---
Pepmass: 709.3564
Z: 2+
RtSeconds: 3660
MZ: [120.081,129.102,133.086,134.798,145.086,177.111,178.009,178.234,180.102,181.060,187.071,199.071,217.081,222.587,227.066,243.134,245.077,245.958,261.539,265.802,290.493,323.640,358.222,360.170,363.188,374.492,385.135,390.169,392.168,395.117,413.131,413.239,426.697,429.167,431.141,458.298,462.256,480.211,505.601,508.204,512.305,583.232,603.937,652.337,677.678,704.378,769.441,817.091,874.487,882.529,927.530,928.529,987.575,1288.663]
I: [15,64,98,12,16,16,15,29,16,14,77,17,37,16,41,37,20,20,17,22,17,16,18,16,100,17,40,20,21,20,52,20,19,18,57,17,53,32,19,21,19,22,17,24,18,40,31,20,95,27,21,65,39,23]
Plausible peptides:
#1 EDGEIGLLEVKES: near certain, 99%
Modified residues: none
Chemical formula: C60H100N14O25
Calculated mass: 1416.6984 Da
Error: -0.1 ppm
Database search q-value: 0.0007
Residues the ladder does not order: G3-E4, G6-L7, L8-E9, K11-S13
Assigned peaks:
- 217.081: a2
- 227.066: b2-H2O
- 245.077: b2
- 363.188: y3
- 413.131: b4-H2O
- 413.239: internal EIGL
- 431.141: b4
- 462.256: y4
- 583.232: b6-H2O
- 704.378: y6
- 874.487: y8
- 987.575: y9
- 1288.663: y12

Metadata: Taxonomy: Streptococcus pneumoniae. Sample details: strain: CCUG 17113; material: intact cells (surface-shaved peptides); medium: Columbia agar with 5% horse blood; time: 18 h (stationary phase); extract: trypsin surface shaving; method: Orbitrap Fusion Lumos, DDA. Peptides were produced with trypsin as the protease.